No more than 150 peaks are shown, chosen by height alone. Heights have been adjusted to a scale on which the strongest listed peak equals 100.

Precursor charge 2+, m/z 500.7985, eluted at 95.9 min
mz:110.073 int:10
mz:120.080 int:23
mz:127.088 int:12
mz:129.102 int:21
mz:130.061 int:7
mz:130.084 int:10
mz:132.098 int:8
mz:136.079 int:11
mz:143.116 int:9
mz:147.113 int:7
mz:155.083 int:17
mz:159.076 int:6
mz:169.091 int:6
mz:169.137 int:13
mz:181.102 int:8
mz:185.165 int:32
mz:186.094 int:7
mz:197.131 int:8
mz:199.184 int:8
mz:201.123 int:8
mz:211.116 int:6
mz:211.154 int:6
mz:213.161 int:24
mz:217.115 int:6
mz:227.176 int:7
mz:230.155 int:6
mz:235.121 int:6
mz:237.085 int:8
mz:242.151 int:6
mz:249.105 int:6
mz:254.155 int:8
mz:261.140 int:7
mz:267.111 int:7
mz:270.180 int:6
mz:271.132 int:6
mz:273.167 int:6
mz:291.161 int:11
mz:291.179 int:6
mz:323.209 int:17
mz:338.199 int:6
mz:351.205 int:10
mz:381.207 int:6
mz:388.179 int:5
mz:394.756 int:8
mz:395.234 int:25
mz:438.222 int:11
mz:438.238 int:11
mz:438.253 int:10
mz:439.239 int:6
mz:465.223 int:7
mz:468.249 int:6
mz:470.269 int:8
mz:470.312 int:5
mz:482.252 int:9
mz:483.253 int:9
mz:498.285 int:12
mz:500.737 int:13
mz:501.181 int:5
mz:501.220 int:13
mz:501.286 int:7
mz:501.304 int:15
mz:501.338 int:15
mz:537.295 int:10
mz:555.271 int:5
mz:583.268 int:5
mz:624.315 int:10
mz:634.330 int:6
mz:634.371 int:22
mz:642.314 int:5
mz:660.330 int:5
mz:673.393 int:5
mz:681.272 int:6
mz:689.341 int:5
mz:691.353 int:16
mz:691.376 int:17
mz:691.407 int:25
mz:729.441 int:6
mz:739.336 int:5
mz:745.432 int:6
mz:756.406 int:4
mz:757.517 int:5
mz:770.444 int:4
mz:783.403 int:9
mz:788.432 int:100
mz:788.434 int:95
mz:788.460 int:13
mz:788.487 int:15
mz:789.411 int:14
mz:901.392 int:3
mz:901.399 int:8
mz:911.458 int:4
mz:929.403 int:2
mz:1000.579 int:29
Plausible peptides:
1. LVPGPVFGSK	0.80
Neutral mass: 999.582 Da
Peaks accounted for:
imm(F) 120.08
y1-H2O+ 129.10
y1-NH3+ 130.08
y1+ 147.11
a2+ 185.17
b2+ 213.16
y2-NH3+ 217.12
y3+ 291.16
internal VPGP 351.21
y4+ 438.24
y4+ 13C 439.24
y5+ 537.30
y7+ 691.38
y8+ 788.43
p+ 1000.58

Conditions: Material from Mus musculus was analysed. Digested with trypsin. Run on TripleTOF 5600.